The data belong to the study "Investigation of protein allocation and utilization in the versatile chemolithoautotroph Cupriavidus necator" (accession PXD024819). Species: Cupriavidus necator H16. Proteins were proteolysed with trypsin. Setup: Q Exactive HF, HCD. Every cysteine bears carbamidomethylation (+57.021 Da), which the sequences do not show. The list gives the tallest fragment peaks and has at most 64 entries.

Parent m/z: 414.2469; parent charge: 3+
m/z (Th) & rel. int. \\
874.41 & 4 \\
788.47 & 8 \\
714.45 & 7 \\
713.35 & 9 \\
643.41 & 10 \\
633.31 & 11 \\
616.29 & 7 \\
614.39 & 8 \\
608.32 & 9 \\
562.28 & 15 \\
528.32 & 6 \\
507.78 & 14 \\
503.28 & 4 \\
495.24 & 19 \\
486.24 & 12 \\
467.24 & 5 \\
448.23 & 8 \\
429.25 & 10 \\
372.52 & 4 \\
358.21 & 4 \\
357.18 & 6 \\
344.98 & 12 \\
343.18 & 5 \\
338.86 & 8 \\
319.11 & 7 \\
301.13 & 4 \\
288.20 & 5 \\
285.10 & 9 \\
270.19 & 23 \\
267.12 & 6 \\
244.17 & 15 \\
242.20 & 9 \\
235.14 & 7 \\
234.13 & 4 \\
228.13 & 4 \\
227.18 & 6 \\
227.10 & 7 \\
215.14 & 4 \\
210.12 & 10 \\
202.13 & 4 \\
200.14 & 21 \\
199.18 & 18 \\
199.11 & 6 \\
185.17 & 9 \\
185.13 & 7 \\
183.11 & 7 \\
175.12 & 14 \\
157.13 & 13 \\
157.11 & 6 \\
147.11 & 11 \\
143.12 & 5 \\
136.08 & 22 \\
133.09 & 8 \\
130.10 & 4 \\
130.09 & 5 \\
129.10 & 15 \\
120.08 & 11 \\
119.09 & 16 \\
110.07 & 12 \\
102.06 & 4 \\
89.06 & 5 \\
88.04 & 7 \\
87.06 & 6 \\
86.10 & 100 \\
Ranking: {"LLPETAAEIRK": "65%", "LLVDKTVNGGPK": "15%", "none of these": "20%"}
More than one sequence is compatible with the scan.
Ion assignments for the first candidate: y1 147.11 | y7 788.47 | y9++ 507.78 | y9+++ 338.86 | b2 227.18 | y1-H2O 129.10 | y1-NH3 130.09 | y3-NH3++ 200.14 | y4-NH3 528.32 | a2 199.18 | immonium L/I 86.10 | immonium E 102.06